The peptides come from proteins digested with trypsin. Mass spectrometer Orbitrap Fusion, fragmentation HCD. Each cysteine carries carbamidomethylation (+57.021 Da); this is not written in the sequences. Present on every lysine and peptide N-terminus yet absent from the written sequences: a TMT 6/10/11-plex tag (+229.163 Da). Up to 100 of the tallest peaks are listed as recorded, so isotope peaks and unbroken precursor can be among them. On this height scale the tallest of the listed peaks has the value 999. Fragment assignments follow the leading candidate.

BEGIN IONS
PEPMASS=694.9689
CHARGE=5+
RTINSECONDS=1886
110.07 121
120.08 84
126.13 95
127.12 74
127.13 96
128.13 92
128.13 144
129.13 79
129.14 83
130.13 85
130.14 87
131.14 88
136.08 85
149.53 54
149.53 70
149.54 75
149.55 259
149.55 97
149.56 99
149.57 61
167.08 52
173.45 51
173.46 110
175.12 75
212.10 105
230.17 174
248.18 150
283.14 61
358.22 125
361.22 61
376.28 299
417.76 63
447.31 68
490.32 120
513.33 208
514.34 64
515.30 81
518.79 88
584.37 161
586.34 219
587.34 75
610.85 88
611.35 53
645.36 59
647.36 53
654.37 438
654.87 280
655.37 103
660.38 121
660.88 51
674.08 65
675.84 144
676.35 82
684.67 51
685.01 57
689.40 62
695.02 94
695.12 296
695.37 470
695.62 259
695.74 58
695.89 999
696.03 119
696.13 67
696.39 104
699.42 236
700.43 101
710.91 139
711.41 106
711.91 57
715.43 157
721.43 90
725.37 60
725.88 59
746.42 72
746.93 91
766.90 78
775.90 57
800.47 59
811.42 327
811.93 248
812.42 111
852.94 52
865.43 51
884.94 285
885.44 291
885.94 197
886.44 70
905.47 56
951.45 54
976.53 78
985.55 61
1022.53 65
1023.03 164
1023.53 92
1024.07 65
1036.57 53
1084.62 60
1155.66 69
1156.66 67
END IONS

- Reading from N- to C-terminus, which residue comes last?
  Lysine [K].

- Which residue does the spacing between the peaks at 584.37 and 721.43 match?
  The gap is 137.06, which matches histidine (H), residue mass 137.06.

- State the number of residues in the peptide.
  It has 29 residues.

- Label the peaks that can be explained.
  m/z 376.28: y1 +K
m/z 513.33: y2 +H
m/z 584.37: y3 +A
m/z 721.43: y4 +H
m/z 361.22: y4^2+
m/z 417.76: y5^2+ +L
m/z 1036.57: y7 +SD
m/z 518.79: y7^2+
m/z 610.85: y9^2+ +AL
m/z 654.37: y10^2+ +S
m/z 710.91: y11^2+ +L
m/z 746.42: y12^2+ +A
m/z 515.30: b3 +VAD
m/z 586.34: b4 +A
m/z 699.42: b5 +L
m/z 800.47: b6 +T
m/z 985.55: b8 +NA
m/z 1084.62: b9 +V
m/z 1155.66: b10 +A
m/z 811.42: b14^2+
m/z 884.94: b15^2+ +M[Oxidation]
m/z 645.36: y10-18^2+
m/z 212.10: int PN
m/z 283.14: int PNA
m/z 110.07: H immonium
m/z 230.17: whole tag
m/z 126.13: reporter ion
m/z 127.12: reporter ion
m/z 127.13: reporter ion
m/z 128.13: reporter ion
m/z 128.13: reporter ion
m/z 129.13: reporter ion
m/z 129.14: reporter ion
m/z 130.13: reporter ion
m/z 130.14: reporter ion
m/z 131.14: reporter ion
m/z 514.34: y2 isotope
m/z 587.34: b4 isotope
m/z 611.35: y9^2+ isotope
m/z 654.87: y10^2+ isotope
m/z 655.37: y10^2+ 2nd isotope
m/z 700.43: b5 isotope
m/z 711.41: y11^2+ isotope
m/z 711.91: y11^2+ 2nd isotope
m/z 811.93: b14^2+ isotope
m/z 812.42: b14^2+ 2nd isotope
m/z 885.44: b15^2+ isotope
m/z 885.94: b15^2+ 2nd isotope
m/z 886.44: b15^2+ 3rd isotope
m/z 1156.66: b10 isotope

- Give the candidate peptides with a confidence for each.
  VADALTNAVAHVDDM[Oxidation]PNALSALSDLHAHK
Reliability: very high, 99%

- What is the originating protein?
  Hemoglobin subunit alpha (HBA1, P69905), residues 63 to 91.